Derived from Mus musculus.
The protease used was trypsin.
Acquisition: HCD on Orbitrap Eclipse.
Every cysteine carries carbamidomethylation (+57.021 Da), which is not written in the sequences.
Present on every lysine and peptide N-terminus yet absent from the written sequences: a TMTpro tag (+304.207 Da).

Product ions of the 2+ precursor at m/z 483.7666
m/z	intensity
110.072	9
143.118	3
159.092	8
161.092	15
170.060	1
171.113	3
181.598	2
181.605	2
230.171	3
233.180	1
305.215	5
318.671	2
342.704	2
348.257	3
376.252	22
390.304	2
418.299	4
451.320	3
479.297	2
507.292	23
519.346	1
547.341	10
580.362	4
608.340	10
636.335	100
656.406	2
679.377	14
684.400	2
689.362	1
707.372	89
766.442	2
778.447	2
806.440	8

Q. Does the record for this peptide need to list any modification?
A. Nope.

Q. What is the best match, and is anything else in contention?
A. AMEAVAA
Confidence: 0.95

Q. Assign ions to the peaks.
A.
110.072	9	none
143.118	3	internal AV-CO
159.092	8	none
161.092	15	y2
170.060	1	none
171.113	3	internal AV
181.598	2	none
181.605	2	none
230.171	3	none
233.180	1	none
305.215	5	cleaved tag
318.671	2	none
342.704	2	none
348.257	3	a1
376.252	22	b1
390.304	2	none
418.299	4	none
451.320	3	none
479.297	2	a2
507.292	23	b2
519.346	1	none
547.341	10	none
580.362	4	none
608.340	10	a3
636.335	100	b3
656.406	2	none
679.377	14	a4
684.400	2	none
689.362	1	b4-H2O
707.372	89	b4
766.442	2	none
778.447	2	a5
806.440	8	b5

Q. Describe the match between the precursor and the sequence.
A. The mass error is +1.0 ppm, as the calculated m/z is 483.7661.

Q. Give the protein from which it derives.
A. Phosphoglycerate mutase 2 (Pgam2, O70250), residues 242 to 248; number of other genes with the same peptide: 1.

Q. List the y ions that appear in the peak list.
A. y2.